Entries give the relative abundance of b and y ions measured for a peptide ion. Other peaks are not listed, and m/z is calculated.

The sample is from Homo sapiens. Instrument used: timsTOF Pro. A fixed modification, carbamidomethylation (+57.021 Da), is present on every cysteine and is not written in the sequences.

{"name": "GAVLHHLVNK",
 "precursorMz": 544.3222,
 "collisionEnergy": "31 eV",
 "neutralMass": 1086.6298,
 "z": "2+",
 "peaks": {"228.134": [41, "b3+"], "261.156": [94, "y2+"], "341.218": [27, "b4+"], "360.224": [67, "y3+"], "473.308": [82, "y4+"], "478.277": [81, "b5+"], "610.367": [65, "y5+"], "615.336": [100, "b6+"], "728.420": [69, "b7+"], "747.426": [91, "y6+"], "827.489": [24, "b8+"], "860.510": [22, "y7+"], "941.532": [20, "b9+"], "959.578": [27, "y8+"]}}

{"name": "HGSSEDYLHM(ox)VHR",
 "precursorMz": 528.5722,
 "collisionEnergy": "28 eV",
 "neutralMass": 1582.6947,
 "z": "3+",
 "peaks": {"312.178": [64, "y2+"], "348.174": [100, "y5++"], "411.246": [88, "y3+"], "543.761": [55, "y8++"], "558.282": [41, "y4+"], "613.221": [69, "b6+"], "695.341": [46, "y5+"], "723.825": [48, "y12++"], "776.285": [38, "b7+"], "889.369": [44, "b8+"]}}

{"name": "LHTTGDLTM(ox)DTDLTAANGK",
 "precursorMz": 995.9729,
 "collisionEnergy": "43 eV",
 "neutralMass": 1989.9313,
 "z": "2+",
 "peaks": {"318.177": [62, "y3+"], "352.198": [100, "b3+"], "460.251": [98, "y5+"], "510.267": [85, "b5+"], "674.383": [38, "y7+"], "738.378": [85, "b7+"], "986.461": [88, "b9+"], "1101.488": [98, "b10+"]}}

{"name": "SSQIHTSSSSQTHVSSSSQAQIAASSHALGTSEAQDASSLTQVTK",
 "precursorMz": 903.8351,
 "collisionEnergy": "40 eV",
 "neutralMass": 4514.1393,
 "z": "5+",
 "peaks": {"248.160": [46, "y2+"], "303.130": [30, "b3+"], "347.229": [18, "y3+"], "388.729": [47, "y7++"], "416.214": [30, "b4+"], "432.245": [42, "y8++"], "475.287": [49, "y4+"], "525.277": [48, "y10++"], "553.273": [50, "b5+"], "576.335": [68, "y5+"], "589.307": [51, "y11++"], "624.825": [32, "y12++"], "654.321": [36, "b6+"], "689.419": [30, "y6+"], "734.345": [39, "b14++"], "741.353": [31, "b7+"], "776.451": [42, "y7+"], "777.861": [45, "b15++"], "828.385": [37, "b8+"], "863.483": [33, "y8+"], "903.958": [100, "y18++"], "934.520": [38, "y9+"], "972.438": [39, "b19++"], "1007.957": [43, "b20++"], "1049.547": [38, "y10+"], "1071.986": [57, "b21++"], "1128.528": [41, "b22++"], "1130.507": [33, "b11+"], "1130.556": [20, "y23++"], "1177.606": [29, "y11+"], "1199.565": [20, "b24++"], "1231.555": [20, "b12+"], "1248.643": [25, "y12+"], "1286.646": [23, "y26++"]}}